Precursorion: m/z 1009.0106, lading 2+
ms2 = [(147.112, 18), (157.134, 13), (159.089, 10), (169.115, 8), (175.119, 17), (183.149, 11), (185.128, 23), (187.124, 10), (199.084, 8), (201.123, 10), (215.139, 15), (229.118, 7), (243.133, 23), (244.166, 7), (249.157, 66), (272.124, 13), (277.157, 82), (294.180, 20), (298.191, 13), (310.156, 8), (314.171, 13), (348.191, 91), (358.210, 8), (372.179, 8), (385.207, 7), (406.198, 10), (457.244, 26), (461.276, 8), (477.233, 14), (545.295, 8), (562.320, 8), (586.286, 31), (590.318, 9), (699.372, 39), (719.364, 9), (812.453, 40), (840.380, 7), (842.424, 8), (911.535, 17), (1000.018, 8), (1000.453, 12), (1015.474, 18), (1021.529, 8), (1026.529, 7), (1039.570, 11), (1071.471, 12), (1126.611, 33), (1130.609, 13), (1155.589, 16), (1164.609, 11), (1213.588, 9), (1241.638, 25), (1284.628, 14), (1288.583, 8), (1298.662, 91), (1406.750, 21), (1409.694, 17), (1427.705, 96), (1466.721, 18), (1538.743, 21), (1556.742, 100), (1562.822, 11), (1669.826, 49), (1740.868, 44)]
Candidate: YLALEEGDSQVLLEYFK - 99%
Error: -1.3 ppm
Explained intensity: 73%
Neutral mass: 2016.007 Da
Interpreted peaks: y(13)+ 1556.742, y(12)+ 1427.705, b(3)+ 348.191, y(11)+ 1298.662, b(2)+ 277.157, a(2)+ 249.157, y(14)+ 1669.826, y(15)+ 1740.868, y(6)+ 812.453, y(5)+ 699.372, y(9)+ 1126.611, y(4)+ 586.286, y(3)+ 457.244, y(10)+ 1241.638, int LA 185.128, int LE 243.133, y(13)-H2O+ 1538.743, y(2)+ 294.180, y(1)+ 147.112, y(12)-H2O+ 1409.694, int LE-CO 215.139, int LA-CO 157.134, int ALE 314.171, int LEY 406.198, b(5)+ 590.318, b(6)+ 719.364, b(4)+ 461.276, int LEE 372.179, a(5)+ 562.320

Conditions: organism=Arabidopsis thaliana. Recorded for this sample: strain: PSB-D; material: cell suspension culture. Protease used: trypsin. Instrument | Q Exactive.